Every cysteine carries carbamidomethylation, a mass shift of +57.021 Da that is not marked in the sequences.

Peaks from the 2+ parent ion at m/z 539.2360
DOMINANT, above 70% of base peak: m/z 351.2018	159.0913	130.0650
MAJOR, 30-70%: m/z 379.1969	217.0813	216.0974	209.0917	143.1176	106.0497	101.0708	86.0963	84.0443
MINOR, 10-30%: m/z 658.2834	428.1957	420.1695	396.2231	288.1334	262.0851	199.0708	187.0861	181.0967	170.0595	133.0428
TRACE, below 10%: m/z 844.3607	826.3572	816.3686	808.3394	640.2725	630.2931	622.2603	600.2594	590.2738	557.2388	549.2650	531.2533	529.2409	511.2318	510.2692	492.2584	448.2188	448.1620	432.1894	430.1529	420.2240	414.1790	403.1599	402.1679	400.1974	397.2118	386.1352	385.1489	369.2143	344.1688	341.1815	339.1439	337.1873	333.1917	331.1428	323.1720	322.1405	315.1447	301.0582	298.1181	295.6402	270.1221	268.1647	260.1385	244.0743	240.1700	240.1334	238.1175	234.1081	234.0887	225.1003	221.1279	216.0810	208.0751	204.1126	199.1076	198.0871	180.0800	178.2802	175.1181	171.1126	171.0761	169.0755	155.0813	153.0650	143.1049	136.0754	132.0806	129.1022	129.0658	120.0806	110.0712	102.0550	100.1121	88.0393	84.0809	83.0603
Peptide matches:
1) EPGLCTWQS, 0.98
Matched intensity: 49%; Cleavages seen: 5 of 8; Protein match: Metalloproteinase inhibitor 1 (TIMP1, P01033); Protein positions: 193-201; Order not shown by the fragments: E1-L4
Marked peaks:
* 84.0443 = Imm-E-H2O
* 86.0963 = Imm-L/I
* 88.0393 = y1-H2O
* 101.0708 = Imm-Q
* 102.0550 = a1
* 106.0497 = y1
* 133.0428 = Imm-C(cam)
* 159.0913 = Imm-W
* 199.1076 = a2
* 209.0917 = b2-H2O
* 216.0974 = y2-H2O
* 217.0813 = y2-NH3
* 234.1081 = y2
* 268.1647 = PGL internal
* 331.1428 = GLC internal
* 369.2143 = a4
* 379.1969 = b4-H2O
* 397.2118 = b4
* 403.1599 = y3-NH3
* 428.1957 = PGLC internal
* 430.1529 = CTW-H2O internal
* 432.1894 = GLCT internal
* 448.1620 = CTW internal
* 529.2409 = a5
* 557.2388 = b5
* 630.2931 = a6
* 640.2725 = b6-H2O
* 658.2834 = b6
* 816.3686 = a7
* 826.3572 = b7-H2O
* 844.3607 = b7

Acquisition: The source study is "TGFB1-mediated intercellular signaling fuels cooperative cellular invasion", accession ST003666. The specimen is from Homo sapiens. Experimental condition: material: conditioned medium; strain: follower subpopulation. Proteins were digested with trypsin. The measurements used Thermo Orbitrap Fusion Lumos Tribrid as the mass spectrometer and HCD for fragmentation.